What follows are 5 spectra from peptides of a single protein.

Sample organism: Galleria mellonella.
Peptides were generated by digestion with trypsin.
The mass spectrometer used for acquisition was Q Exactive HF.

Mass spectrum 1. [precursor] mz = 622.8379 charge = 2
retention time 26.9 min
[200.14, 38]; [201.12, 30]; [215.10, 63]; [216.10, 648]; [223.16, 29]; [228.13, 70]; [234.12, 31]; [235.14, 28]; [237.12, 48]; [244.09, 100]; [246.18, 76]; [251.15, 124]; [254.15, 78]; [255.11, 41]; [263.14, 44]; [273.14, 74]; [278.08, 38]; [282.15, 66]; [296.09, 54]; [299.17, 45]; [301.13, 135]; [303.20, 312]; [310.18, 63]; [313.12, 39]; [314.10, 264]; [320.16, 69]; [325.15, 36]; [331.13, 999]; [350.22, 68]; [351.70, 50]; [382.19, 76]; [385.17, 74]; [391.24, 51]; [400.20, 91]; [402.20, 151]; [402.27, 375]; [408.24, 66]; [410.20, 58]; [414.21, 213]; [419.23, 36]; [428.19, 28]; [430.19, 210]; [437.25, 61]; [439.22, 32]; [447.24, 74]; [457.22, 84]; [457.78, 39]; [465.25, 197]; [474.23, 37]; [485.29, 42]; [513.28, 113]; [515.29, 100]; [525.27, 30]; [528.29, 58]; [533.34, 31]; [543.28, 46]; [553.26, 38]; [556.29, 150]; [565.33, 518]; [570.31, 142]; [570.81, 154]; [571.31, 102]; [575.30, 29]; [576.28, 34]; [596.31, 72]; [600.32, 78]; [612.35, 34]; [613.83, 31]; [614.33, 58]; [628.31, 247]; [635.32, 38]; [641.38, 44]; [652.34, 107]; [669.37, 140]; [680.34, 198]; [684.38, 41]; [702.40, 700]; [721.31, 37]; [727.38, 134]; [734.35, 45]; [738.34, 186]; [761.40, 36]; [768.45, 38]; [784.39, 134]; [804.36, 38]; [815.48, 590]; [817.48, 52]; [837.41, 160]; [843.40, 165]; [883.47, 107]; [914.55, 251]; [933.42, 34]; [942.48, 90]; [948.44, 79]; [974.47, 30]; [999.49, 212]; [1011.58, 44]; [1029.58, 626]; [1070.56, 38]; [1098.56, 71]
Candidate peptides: {"SQDVLHYVGVK": "very strong, 99%"}
Assigned peaks:
| m/z | ion |
|---|---|
| 246.18 | y2 |
| 303.20 | y3 |
| 402.27 | y4 |
| 565.33 | y5 |
| 702.40 | y6 |
| 351.70 | y6++ |
| 815.48 | y7 |
| 408.24 | y7++ |
| 914.55 | y8 |
| 457.78 | y8++ |
| 1029.58 | y9 |
| 515.29 | y9++ |
| 216.10 | b2 |
| 331.13 | b3 |
| 430.19 | b4 |
| 543.28 | b5 |
| 680.34 | b6 |
| 843.40 | b7 |
| 942.48 | b8 |
| 999.49 | b9 |
| 1098.56 | b10 |
| 1011.58 | y9-H2O |
| 570.31 | y10-H2O++ |
| 570.81 | y10-NH3++ |
| 313.12 | b3-H2O |
| 314.10 | b3-NH3 |
| 525.27 | b5-H2O |
| 402.20 | a4 |
| 652.34 | a6 |
| 1070.56 | a10 |
| 613.83 | parent-H2O++ |
| 614.33 | parent-NH3++ |
| 215.10 | int. DV |
| 223.16 | int. LH-CO |
| 235.14 | int. YV-CO |
| 244.09 | int. QD |
| 251.15 | int. LH |
| 263.14 | int. YV |
| 273.14 | int. HY-CO |
| 301.13 | int. HY |
| 320.16 | int. YVG |
| 350.22 | int. VLH |
| 400.20 | int. HYV |
| 414.21 | int. LHY |
| 419.23 | int. YVGV |
| 457.22 | int. HYVG |
| 465.25 | int. DVLH |
| 513.28 | int. VLHY |

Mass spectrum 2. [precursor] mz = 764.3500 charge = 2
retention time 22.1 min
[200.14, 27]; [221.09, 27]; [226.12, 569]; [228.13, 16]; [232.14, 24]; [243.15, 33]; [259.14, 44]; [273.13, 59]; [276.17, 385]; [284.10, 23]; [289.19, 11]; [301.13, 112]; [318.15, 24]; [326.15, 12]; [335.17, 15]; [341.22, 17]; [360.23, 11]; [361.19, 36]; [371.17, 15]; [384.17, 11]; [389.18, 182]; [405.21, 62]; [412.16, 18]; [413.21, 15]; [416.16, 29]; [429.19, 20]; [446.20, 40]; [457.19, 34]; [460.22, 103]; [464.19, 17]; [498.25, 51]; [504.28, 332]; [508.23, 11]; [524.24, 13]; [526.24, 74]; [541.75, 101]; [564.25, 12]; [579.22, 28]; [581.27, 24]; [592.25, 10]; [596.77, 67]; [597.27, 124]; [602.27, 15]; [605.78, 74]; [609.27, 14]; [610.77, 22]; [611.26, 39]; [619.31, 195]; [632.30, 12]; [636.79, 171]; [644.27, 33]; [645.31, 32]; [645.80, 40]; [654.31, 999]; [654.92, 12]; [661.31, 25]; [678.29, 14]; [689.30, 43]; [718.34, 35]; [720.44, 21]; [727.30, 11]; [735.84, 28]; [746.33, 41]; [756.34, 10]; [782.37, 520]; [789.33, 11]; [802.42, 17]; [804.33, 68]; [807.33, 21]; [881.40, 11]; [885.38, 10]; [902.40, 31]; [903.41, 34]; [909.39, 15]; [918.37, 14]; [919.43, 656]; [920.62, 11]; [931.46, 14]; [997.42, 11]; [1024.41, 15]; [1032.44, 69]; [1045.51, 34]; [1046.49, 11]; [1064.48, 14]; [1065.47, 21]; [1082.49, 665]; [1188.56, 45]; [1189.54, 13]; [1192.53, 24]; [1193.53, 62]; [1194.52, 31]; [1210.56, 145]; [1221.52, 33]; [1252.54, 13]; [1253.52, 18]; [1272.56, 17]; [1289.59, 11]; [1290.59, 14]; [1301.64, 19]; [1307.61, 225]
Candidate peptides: {"GYPQYHYDVETR": "very strong, 99%"}
Assigned peaks:
| m/z | ion |
|---|---|
| 276.17 | y2 |
| 405.21 | y3 |
| 504.28 | y4 |
| 619.31 | y5 |
| 782.37 | y6 |
| 919.43 | y7 |
| 460.22 | y7++ |
| 1082.49 | y8 |
| 541.75 | y8++ |
| 1210.56 | y9 |
| 605.78 | y9++ |
| 1307.61 | y10 |
| 654.31 | y10++ |
| 735.84 | y11++ |
| 221.09 | b2 |
| 318.15 | b3 |
| 446.20 | b4 |
| 609.27 | b5 |
| 746.33 | b6 |
| 909.39 | b7 |
| 1024.41 | b8 |
| 259.14 | y2-NH3 |
| 602.27 | y5-NH3 |
| 902.40 | y7-NH3 |
| 1064.48 | y8-H2O |
| 1065.47 | y8-NH3 |
| 1192.53 | y9-H2O |
| 1193.53 | y9-NH3 |
| 596.77 | y9-H2O++ |
| 597.27 | y9-NH3++ |
| 1289.59 | y10-H2O |
| 645.80 | y10-NH3++ |
| 581.27 | a5 |
| 718.34 | a6 |
| 881.40 | a7 |
| 226.12 | int. PQ |
| 273.13 | int. YH-CO |
| 301.13 | int. YH |
| 389.18 | int. YPQ |
| 416.16 | int. HYD |
| 429.19 | int. QYH |
| 464.19 | int. YHY |
| 526.24 | int. PQYH |
| 579.22 | int. YHYD |
| 592.25 | int. QYHY |
| 689.30 | int. PQYHY |
| 804.33 | int. PQYHYD |
| 903.41 | y7-NH3 iso1 |
| 1290.59 | y10-H2O iso1 |

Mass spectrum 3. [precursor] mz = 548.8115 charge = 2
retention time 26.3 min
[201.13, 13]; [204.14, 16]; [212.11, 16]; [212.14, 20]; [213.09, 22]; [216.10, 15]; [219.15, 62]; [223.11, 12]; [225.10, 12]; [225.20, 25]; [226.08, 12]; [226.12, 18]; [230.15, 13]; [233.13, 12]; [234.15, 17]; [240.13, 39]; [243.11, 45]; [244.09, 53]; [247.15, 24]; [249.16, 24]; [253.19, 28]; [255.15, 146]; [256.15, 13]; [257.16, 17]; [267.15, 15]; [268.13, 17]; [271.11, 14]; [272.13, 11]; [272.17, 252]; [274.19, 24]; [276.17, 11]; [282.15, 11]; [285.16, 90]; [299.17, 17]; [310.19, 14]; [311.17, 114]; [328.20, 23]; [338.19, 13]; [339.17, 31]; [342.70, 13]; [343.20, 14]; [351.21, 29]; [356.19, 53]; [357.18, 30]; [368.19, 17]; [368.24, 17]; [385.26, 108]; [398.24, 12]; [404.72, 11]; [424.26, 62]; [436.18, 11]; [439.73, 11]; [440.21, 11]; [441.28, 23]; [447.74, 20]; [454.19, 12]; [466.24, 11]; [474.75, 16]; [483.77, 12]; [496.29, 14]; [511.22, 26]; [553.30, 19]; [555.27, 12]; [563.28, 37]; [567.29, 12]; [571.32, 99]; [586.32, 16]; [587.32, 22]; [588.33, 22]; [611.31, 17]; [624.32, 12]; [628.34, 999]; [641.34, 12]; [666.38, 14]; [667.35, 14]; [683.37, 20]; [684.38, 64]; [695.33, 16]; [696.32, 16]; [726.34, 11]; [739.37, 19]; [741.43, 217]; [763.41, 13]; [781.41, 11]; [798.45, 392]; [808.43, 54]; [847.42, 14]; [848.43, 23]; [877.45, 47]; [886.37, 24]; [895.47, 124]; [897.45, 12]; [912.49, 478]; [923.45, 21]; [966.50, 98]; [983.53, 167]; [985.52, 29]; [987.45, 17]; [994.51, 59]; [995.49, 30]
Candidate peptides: {"LANGLGE[+57.0215]IPR": "strong, 90%"}
Assigned peaks:
| m/z | ion |
|---|---|
| 272.17 | y2 |
| 385.26 | y3 |
| 571.32 | y4 |
| 628.34 | y5 |
| 741.43 | y6 |
| 798.45 | y7 |
| 912.49 | y8 |
| 983.53 | y9 |
| 299.17 | b3 |
| 356.19 | b4 |
| 255.15 | y2-NH3 |
| 553.30 | y4-H2O |
| 611.31 | y5-NH3 |
| 895.47 | y8-NH3 |
| 447.74 | y8-H2O++ |
| 966.50 | y9-NH3 |
| 282.15 | b3-NH3 |
| 338.19 | b4-H2O |
| 695.33 | b7-NH3 |
| 226.08 | int. GE[+57.0215]-H2O |
| 243.11 | int. ANG |
| 244.09 | int. GE[+57.0215] |
| 285.16 | int. NGL |

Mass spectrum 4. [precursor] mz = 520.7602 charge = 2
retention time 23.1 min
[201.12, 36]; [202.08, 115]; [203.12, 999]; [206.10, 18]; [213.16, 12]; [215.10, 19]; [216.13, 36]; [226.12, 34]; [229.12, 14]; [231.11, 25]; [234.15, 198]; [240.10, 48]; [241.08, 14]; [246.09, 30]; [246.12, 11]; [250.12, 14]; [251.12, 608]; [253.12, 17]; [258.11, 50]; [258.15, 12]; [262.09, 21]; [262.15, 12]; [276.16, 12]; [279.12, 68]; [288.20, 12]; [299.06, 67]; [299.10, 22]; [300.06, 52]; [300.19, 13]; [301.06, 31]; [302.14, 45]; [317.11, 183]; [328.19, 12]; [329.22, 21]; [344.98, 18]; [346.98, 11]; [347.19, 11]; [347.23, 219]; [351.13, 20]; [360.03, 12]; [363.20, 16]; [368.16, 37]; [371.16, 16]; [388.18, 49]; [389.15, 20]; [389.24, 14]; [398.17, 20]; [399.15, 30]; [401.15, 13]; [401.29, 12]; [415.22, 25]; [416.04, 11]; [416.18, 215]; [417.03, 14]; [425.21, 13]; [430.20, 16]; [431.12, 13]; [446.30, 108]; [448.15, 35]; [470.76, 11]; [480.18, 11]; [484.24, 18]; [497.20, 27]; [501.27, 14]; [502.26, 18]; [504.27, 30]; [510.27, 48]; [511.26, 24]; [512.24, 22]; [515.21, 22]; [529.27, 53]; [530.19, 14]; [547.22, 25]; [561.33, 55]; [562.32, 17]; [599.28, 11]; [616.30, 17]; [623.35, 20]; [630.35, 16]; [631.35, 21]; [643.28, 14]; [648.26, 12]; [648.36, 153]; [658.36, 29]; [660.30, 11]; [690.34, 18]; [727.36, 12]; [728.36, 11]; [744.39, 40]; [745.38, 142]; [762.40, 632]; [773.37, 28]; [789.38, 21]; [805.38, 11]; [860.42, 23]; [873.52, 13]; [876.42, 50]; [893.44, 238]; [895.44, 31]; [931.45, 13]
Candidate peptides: {"FMNSDVLSK": "very strong, 99%"}
Assigned peaks:
| m/z | ion |
|---|---|
| 234.15 | y2 |
| 347.23 | y3 |
| 446.30 | y4 |
| 561.33 | y5 |
| 648.36 | y6 |
| 762.40 | y7 |
| 893.44 | y8 |
| 279.12 | b2 |
| 216.13 | y2-H2O |
| 329.22 | y3-H2O |
| 630.35 | y6-H2O |
| 744.39 | y7-H2O |
| 745.38 | y7-NH3 |
| 876.42 | y8-NH3 |
| 251.12 | a2 |
| 512.24 | parent-NH3++ |
| 201.12 | int. LS |
| 202.08 | int. NS |
| 213.16 | int. VL |
| 215.10 | int. DV |
| 246.09 | int. MN |
| 299.10 | int. NSD-H2O |
| 300.19 | int. VLS |
| 302.14 | int. SDV |
| 317.11 | int. NSD |
| 328.19 | int. DVL |
| 415.22 | int. SDVL |
| 416.18 | int. NSDV |
| 448.15 | int. MNSD |

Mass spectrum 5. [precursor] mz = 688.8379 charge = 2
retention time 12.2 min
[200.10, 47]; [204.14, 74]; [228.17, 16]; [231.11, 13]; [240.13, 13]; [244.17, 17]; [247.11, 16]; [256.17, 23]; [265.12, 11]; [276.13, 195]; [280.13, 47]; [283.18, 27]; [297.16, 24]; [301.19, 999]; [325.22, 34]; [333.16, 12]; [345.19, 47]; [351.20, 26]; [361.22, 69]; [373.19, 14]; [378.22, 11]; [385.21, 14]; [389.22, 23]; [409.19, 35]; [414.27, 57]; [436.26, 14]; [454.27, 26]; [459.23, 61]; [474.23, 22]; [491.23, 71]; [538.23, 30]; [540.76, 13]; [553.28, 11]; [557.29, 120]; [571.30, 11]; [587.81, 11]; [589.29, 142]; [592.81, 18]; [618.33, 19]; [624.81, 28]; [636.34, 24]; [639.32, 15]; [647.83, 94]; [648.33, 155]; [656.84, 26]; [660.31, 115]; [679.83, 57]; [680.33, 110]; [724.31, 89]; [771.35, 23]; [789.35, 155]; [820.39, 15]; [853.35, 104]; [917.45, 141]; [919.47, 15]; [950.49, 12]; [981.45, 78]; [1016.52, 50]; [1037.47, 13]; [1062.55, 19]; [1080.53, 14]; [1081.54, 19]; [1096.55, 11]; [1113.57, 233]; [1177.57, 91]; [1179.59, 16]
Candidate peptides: {"QAPVKEWESM[+15.9949]R": "very strong, 99%"}
Assigned peaks:
| m/z | ion |
|---|---|
| 409.19 | y3 |
| 538.23 | y4 |
| 724.31 | y5 |
| 853.35 | y6 |
| 981.45 | y7 |
| 491.23 | y7++ |
| 540.76 | y8++ |
| 1177.57 | y9 |
| 589.29 | y9++ |
| 624.81 | y10++ |
| 200.10 | b2 |
| 297.16 | b3 |
| 345.19 | y3-CH4SO |
| 474.23 | y4-CH4SO |
| 660.31 | y5-CH4SO |
| 789.35 | y6-CH4SO |
| 917.45 | y7-CH4SO |
| 459.23 | y7-CH4SO++ |
| 1016.52 | y8-CH4SO |
| 1113.57 | y9-CH4SO |
| 557.29 | y9-CH4SO++ |
| 280.13 | b3-NH3 |
| 378.22 | b4-H2O |
| 636.34 | b6-NH3 |
| 656.84 | parent-CH4SO++ |
| 679.83 | parent-H2O++ |
| 680.33 | parent-NH3++ |
| 325.22 | int. PVK |
| 454.27 | int. PVKE |

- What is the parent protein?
  Arylphorin (LOC113516268, Q24995).

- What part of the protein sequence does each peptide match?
  GYPQYHYDVETR (17-28), FMNSDVLSK (170-178), LANGLGEIPR (282-291), SQDVLHYVGVK (452-462), QAPVKEWESMR (635-645).

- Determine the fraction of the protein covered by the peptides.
  covered=53; length=702 residues; coverage=8%